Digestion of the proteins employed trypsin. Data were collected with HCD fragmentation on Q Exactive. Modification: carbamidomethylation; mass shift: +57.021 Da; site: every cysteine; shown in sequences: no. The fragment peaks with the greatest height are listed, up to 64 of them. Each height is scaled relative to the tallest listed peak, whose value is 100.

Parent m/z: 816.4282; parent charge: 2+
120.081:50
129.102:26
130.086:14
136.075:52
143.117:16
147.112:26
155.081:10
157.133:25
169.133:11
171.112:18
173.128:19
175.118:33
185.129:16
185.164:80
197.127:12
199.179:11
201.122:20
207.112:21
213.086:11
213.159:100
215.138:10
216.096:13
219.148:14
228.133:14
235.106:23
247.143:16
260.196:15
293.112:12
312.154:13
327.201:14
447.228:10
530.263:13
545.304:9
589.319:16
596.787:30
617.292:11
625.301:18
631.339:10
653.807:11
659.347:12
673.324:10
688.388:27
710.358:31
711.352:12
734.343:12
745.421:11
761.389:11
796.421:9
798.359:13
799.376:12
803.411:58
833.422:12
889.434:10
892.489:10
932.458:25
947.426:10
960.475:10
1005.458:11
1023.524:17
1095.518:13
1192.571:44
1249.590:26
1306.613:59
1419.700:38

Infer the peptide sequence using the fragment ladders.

A neutral mass of 1630.842 Da follows from the precursor at m/z 816.4282 with charge 2+.

The y-ion series, read from the C-terminus, with a start of 19.018 (water plus a proton):
y1 147.112: +128.094 = K
y2 260.196: +113.084 = L/I
y 589.319: +329.123 = a gap of unknown composition
y 688.388: +99.069 = V
y 803.411: +115.023 = a mass that would fit D
y 932.458: +129.047 = E
y 1095.518: +163.060 = Y
y 1192.571: +97.053 = P
y 1249.590: +57.019 = G
y 1306.613: +57.023 = G
y 1419.700: +113.087 = L/I
How far from the last y ion to MH+? 212.15 = a gap consistent with L/I + V

Putting the steps together: [gap 212.15]LGGPYE[gap 115.023]V[gap 329.123]LK. This is not a full sequence. Mass does not tell L from I, so L stands for either.

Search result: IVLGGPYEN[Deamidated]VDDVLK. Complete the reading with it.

212.15: IV, 212.152 by calculation
115.023: N[Deamidated], 115.027 by calculation
329.123: DDV, 329.122 by calculation
Its calculated mass is 1630.845 Da, and the precursor gives 1630.842.

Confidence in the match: very strong
What each peak is: 129.10 y(1)-H2O | 130.09 y(1)-NH3 | 136.08 imm(Y) | 143.12 internal-LG-CO | 147.11 y(1) | 155.08 internal-GP | 171.11 internal-LG | 185.16 a(2) | 213.16 b(2) | 228.13 internal-LGG | 260.20 y(2) | 293.11 internal-YE | 327.20 internal-VLGG | 589.32 y(5) | 596.79 y(10) 2+ | 625.30 y(11) 2+ | 653.81 y(12) 2+ | 688.39 y(6) | 710.36 y(13) 2+ | 803.41 y(7) | 932.46 y(8) | 1095.52 y(9) | 1192.57 y(10) | 1249.59 y(11) | 1306.61 y(12) | 1419.70 y(13)